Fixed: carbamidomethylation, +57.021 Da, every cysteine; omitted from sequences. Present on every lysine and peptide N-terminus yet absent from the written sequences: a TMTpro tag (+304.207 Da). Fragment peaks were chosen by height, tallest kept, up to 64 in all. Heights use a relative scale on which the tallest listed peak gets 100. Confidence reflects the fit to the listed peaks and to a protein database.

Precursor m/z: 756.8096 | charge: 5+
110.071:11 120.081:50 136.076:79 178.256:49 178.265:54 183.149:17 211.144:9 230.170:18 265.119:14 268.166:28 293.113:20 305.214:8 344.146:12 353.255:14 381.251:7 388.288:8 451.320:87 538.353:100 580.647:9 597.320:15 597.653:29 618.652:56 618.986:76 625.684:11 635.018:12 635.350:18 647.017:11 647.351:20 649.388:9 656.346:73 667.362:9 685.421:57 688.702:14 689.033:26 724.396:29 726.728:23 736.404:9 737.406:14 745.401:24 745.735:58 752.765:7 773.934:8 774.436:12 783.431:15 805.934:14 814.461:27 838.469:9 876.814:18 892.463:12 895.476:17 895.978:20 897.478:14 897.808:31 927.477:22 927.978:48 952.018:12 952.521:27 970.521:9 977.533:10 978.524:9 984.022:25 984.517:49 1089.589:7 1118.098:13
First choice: M[Oxidation]HAAYIRPGGVHQDLPLGLLDDIYEFSK, probability 0.90
Modified residues: oxidation on M1 | Chemical formula: C160[13C]14H269N39[15N]4O48S | Precursor error: +3.0 ppm | From protein: NADH dehydrogenase [ubiquinone] iron-sulfur protein 2, mitochondrial (Ndufs2, Q91WD5) | Residues: 222-249 | Order taken from the database: M1-V11, Q13-D14, L17-G18, L19-D22
Peak labels: immonium H 110.071, immonium F 120.081, immonium Y 136.076, int(LP-CO) 183.149, int(LP) 211.144, int(YE-CO) 265.119, int(PLG) 268.166, int(YE) 293.113, tag ion 305.214, int(LDD) 344.146, int(LPLG) 381.251, y1 451.320, y2 538.353, b14³⁺ 618.652, b14³⁺ iso1 618.986, b15³⁺ 656.346, y3 685.421, b16³⁺ 688.702, b16³⁺ iso1 689.033, b11²⁺ 737.406, b18³⁺ 745.401, b18³⁺ iso1 745.735, y10²⁺ 773.934, y10²⁺ iso1 774.436, b12²⁺ 805.934, y4 814.461, b22³⁺ 897.478, b22³⁺ iso1 897.808, b14²⁺ 927.477, b14²⁺ iso1 927.978, y5 977.533, b15²⁺ 984.022, b15²⁺ iso1 984.517

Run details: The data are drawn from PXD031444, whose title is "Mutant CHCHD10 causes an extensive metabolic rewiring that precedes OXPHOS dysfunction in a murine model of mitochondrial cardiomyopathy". Species of origin: Mus musculus. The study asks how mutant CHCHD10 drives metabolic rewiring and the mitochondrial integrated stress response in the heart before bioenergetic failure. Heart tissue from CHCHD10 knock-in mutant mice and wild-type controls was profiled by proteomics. Conditions of this sample: material: heart. The digestion used trypsin. Mass spectrometer Orbitrap Fusion Lumos, fragmentation HCD.